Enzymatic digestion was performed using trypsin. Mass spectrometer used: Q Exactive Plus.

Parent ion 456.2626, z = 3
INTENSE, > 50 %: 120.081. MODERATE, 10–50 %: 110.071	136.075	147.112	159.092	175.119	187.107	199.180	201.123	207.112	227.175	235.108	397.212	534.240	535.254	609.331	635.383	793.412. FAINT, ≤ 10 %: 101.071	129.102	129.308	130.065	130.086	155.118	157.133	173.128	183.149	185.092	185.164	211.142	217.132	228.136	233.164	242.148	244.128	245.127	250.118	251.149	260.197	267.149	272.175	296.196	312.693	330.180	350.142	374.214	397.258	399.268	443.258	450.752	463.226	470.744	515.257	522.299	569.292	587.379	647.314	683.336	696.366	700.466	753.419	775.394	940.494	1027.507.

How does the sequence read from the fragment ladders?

The precursor ion at m/z 456.2626 carries charge 3+, so its neutral mass is 1365.766 Da.

Stepping through the y ions from the C-terminus, beginning from water plus a proton (19.018):
y1 147.112: +128.094 = K
y2 260.197: +113.085 = L/I
y3 397.258: +137.061 = H
y5 609.331: +212.073 = a gap that fits D + P (order open)
y6 696.366: +87.035 = S
y7 793.412: +97.046 = P
y8 940.494: +147.082 = F
y9 1027.507: +87.013 = S
Subtract the last y ion from the whole peptide (MH+): 339.27 = residues not identified by this step

These singly charged ions give only part of the sequence: [339.27 Da]SFPS[212.073 Da]HLK. L = Leu or Ile.

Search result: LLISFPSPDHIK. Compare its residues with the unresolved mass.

339.27 Da is LLI, whose residues add up to 339.252.
212.073 Da is PD, whose residues add up to 212.080.
Peptide mass: 1365.766 Da (calculated).

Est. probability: 0.99
Fragment ions:
* 147.112 = y1
* 260.197 = y2
* 397.258 = y3
* 609.331 = y5
* 696.366 = y6
* 793.412 = y7
* 397.212 = y7++
* 940.494 = y8
* 470.744 = y8++
* 1027.507 = y9
* 227.175 = b2
* 129.102 = y1-H2O
* 130.086 = y1-NH3
* 775.394 = y7-H2O
* 199.180 = a2
* 173.128 = int(IS-CO)
* 185.092 = int(PS)
* 201.123 = int(IS)
* 207.112 = int(SF-CO)
* 217.132 = int(FP-CO)
* 235.108 = int(SF)
* 245.127 = int(FP)
* 251.149 = int(HI)
* 350.142 = int(PDH)
* 463.226 = int(PDHI)
* 647.314 = int(PSPDHI)
* 110.071 = imm H
* 120.081 = imm F